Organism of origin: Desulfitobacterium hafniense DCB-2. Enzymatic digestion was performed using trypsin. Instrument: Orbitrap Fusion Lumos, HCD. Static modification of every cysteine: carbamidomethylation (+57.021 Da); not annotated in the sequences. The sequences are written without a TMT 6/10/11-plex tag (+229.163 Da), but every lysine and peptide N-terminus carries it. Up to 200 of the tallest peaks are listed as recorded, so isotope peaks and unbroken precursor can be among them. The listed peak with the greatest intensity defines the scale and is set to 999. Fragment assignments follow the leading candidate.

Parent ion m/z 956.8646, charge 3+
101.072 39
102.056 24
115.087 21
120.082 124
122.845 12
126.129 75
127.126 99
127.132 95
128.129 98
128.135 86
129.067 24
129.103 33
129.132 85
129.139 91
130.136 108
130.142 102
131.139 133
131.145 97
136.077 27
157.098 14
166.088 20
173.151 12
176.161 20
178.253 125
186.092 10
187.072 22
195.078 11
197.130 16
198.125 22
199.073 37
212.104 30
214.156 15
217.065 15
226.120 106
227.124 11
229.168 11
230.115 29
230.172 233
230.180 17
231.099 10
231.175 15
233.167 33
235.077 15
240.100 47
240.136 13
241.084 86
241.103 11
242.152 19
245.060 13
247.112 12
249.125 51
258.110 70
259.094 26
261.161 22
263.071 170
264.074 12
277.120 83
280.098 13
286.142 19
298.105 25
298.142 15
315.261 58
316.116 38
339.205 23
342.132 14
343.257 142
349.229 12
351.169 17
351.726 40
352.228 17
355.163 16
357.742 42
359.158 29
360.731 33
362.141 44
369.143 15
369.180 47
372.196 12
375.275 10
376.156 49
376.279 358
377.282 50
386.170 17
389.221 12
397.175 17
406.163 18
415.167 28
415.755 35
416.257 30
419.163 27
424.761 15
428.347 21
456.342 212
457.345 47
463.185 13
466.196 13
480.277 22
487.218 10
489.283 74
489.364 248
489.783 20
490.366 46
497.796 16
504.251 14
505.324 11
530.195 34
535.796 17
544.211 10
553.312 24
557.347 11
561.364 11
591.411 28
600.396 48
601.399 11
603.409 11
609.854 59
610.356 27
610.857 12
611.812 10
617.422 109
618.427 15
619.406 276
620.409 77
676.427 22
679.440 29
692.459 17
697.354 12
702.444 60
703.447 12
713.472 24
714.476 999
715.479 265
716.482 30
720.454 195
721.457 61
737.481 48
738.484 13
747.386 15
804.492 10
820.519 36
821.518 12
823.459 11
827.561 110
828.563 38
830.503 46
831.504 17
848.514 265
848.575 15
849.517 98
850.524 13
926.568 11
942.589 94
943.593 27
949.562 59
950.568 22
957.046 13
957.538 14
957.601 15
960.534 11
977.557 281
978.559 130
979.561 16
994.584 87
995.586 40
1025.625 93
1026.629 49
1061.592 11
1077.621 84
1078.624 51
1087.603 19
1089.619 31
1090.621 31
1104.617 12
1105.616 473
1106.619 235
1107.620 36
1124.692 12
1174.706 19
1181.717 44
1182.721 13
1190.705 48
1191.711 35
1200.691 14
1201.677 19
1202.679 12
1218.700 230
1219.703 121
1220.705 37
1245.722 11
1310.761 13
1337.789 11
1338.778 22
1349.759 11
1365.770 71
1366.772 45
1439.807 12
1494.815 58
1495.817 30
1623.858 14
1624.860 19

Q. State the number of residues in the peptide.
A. It contains 20 residues.

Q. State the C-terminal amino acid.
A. Residue: lysine (K).

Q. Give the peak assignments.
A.
mz,ion
376.28,y1
489.36,y2
617.42,y3
714.48,y4
357.74,y4++
827.56,y5
942.59,y6
1089.62,y7
1245.72,y9
343.26,b1
456.34,b2
619.41,b3
720.45,b4
848.51,b5
977.56,b6
1105.62,b7
1218.70,b8
1365.77,b9
1494.82,b10
1623.86,b11
600.40,y3-NH3
349.23,y4-NH3++
1025.63,y7-CH4SO
1124.69,y8-CH4SO
1181.72,y9-CH4SO
1310.76,y10-CH4SO
1439.81,y11-CH4SO
702.44,b4-H2O
830.50,b5-H2O
960.53,b6-NH3
1087.60,b7-H2O
1200.69,b8-H2O
1201.68,b8-NH3
315.26,a1
428.35,a2
591.41,a3
692.46,a4
820.52,a5
949.56,a6
1077.62,a7
1190.71,a8
129.10,internal GV-CO
157.10,internal GV
187.07,internal EG
198.13,internal PQ-CO
212.10,internal TQ-H2O
214.16,internal QL-CO
226.12,internal PQ
230.12,internal TQ
231.10,internal EE-CO
233.17,internal LF-CO
235.08,internal M(ox)D-CO
240.10,internal QE-H2O
241.08,internal EE-H2O
242.15,internal QL
247.11,internal VM(ox)
249.13,internal FE-CO
258.11,internal QE
259.09,internal EE
261.16,internal LF
263.07,internal M(ox)D
277.12,internal FE
286.14,internal EGV
298.11,internal EEG-H2O
316.12,internal EEG
339.21,internal LPQ
359.16,internal TQE
362.14,internal VM(ox)D
376.16,internal M(ox)DL
386.17,internal QEQ
389.22,internal QLF
406.16,internal FEE
419.16,internal GVM(ox)D
463.19,internal FEEG
487.22,internal TQEQ
101.07,imm Q
102.06,imm E
120.08,imm F
136.08,imm Y
230.17,intact tag
126.13,reporter
127.13,reporter
127.13,reporter
128.13,reporter
128.14,reporter
129.13,reporter
129.14,reporter
130.14,reporter
130.14,reporter
131.14,reporter
131.15,reporter
227.12,internal PQ isotope
231.18,intact tag isotope
241.10,internal QE-H2O isotope
264.07,internal M(ox)D isotope
377.28,y1 isotope
457.35,b2 isotope
490.37,y2 isotope
601.40,y3-NH3 isotope
618.43,y3 isotope
620.41,b3 isotope
703.45,b4-H2O isotope
715.48,y4 isotope
716.48,y4 2nd isotope
721.46,b4 isotope
821.52,a5 isotope
828.56,y5 isotope
831.50,b5-H2O isotope
849.52,b5 isotope
850.52,b5 2nd isotope
943.59,y6 isotope
950.57,a6 isotope
978.56,b6 isotope
979.56,b6 2nd isotope
1026.63,y7-CH4SO isotope
1078.62,a7 isotope
1090.62,y7 isotope
1106.62,b7 isotope
1107.62,b7 2nd isotope
1182.72,y9-CH4SO isotope
1191.71,a8 isotope
1202.68,b8-NH3 isotope
1219.70,b8 isotope
1220.71,b8 2nd isotope
1366.77,b9 isotope
1495.82,b10 isotope
1624.86,b11 isotope

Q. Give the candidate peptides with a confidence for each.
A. LLYTQEQLFEEGVM(ox)DLPQIK (prob. 0.99)

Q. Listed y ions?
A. y1, y2, y3, y4, y5, y6, y7 and y9.